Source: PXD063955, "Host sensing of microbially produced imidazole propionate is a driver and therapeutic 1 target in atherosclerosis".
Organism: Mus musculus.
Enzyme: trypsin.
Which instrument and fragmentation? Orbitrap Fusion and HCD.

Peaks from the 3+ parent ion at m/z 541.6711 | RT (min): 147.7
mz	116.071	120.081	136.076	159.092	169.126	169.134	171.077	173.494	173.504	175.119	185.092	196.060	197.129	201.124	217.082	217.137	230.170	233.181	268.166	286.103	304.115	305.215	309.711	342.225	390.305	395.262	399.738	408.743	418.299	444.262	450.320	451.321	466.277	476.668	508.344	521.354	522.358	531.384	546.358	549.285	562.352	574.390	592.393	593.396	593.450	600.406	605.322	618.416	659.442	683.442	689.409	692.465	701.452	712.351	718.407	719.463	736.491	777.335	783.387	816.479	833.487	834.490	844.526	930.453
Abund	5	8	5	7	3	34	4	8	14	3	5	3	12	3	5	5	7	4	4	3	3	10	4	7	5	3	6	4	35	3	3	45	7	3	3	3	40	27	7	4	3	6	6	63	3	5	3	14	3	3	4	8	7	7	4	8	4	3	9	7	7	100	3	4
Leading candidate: [TMTpro]-LLSTDPVAAK[TMTpro]
Confidence: 99%
Close rivals: none close
PTMs: a TMTpro tag on the N-terminus and a TMTpro tag on K10
Chemical formula: C61[13C]14H129N13[15N]4O21
Theoretical neutral mass: 1621.9900 Da
Cleavages seen: 9 of 9
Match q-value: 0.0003
Taxon: Mus musculus
Assigned peaks:
b5: 834.49
y3: 593.40
y1: 451.32
y2: 522.36
b1: 418.30
int PV-CO: 169.13
b2: 531.38
b3: 618.42
int PV: 197.13
whole tag: 305.22
y4: 692.47
b4: 719.46
b5-H2O: 816.48
b4-H2O: 701.45
a1: 390.31
b3-H2O: 600.41
int TD: 217.08
int PVA: 268.17
y5 2+: 395.26
int STD: 304.12
int STD-H2O: 286.10
int LS: 201.12
y6-NH3 2+: 444.26